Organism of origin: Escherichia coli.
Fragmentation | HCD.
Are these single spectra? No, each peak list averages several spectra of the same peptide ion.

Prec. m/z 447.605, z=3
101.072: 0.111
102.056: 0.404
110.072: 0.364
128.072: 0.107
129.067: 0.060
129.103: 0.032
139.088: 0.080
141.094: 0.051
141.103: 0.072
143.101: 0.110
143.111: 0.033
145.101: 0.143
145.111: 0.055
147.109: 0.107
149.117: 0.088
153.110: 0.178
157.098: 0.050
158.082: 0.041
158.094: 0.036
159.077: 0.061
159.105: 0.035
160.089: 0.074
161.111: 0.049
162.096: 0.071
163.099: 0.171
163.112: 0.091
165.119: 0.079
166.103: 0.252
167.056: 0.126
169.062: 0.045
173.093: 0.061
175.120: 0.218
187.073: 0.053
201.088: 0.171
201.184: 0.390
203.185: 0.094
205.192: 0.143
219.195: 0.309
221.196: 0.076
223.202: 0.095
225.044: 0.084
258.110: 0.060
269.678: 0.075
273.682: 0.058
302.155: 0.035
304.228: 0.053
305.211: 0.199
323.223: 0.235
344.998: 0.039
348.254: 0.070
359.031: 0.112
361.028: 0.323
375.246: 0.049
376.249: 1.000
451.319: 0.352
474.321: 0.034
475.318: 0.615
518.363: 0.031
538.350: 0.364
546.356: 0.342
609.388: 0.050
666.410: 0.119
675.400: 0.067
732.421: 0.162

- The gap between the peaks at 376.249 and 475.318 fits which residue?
  The match is valine (V): gap 99.069, residue mass 99.068.

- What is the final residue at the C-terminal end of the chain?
  Lysine, K.

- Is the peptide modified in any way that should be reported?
  Yes, the peptide has an iTRAQ 8-plex tag on the N-terminus and an iTRAQ 8-plex tag on K8.

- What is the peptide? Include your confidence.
  [iTRAQ8plex]-AVAEGASK[iTRAQ8plex]
Confidence in the match: 99%

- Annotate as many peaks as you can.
  imm E at 102.056, internal AEG at 258.110, y(2)++ at 269.678, tag ion at 305.211, a(1)+ at 348.254, b(1)+ at 376.249, y(1)+ at 451.319, b(2)+ at 475.318, a(3)+ at 518.363, y(2)+ at 538.350, b(3)+ at 546.356, y(3)+ at 609.388, y(4)+ at 666.410, b(4)+ at 675.400, b(5)+ at 732.421

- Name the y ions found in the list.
  y1, y2, y3 and y4.

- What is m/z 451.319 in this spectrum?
  That peak, m/z 451.319, is y(1)+: the last residue (K), charge 1+.